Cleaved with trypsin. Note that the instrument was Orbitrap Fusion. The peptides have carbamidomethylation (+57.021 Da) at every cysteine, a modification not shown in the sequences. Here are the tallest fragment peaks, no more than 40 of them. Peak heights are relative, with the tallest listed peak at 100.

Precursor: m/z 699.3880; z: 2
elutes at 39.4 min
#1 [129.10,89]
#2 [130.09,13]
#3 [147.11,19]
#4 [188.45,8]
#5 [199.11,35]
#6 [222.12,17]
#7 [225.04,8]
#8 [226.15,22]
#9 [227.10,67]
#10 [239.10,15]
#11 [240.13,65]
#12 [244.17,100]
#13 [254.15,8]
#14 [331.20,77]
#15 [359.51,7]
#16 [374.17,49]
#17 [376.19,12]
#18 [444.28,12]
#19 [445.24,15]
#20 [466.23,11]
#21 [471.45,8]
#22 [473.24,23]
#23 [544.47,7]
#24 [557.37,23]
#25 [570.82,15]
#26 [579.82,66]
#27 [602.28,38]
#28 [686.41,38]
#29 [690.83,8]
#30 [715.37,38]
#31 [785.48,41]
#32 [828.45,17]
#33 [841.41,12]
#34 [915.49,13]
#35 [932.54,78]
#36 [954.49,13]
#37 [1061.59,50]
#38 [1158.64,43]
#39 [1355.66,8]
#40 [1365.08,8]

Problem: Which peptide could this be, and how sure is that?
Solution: [Gln->pyro-Glu]-QKPEFVEIISPK
Est. probability: 0.99
Could also be: none close

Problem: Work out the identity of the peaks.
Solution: y1 147.11, y2 244.17, y3 331.20, y4 444.28, y5 557.37, y6 686.41, y7 785.48, y8 932.54, y9 1061.59, y10 1158.64, y10++ 579.82, b2 240.13, b4 466.23, b7 841.41, b8 954.49, y1-H2O 129.10, y1-NH3 130.09, y2-H2O 226.15, y10-H2O++ 570.82, b2-H2O 222.12, int(PE-CO) 199.11, int(PE) 227.10, int(PEF) 374.17, int(EFV) 376.19, int(PEFV) 473.24, int(PEFVE) 602.28, int(PEFVEI) 715.37

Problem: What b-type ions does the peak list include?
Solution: b2, b4, b7 and b8.

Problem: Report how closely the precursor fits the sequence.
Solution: Calculation gives m/z 699.3874, hence an error of +0.9 ppm.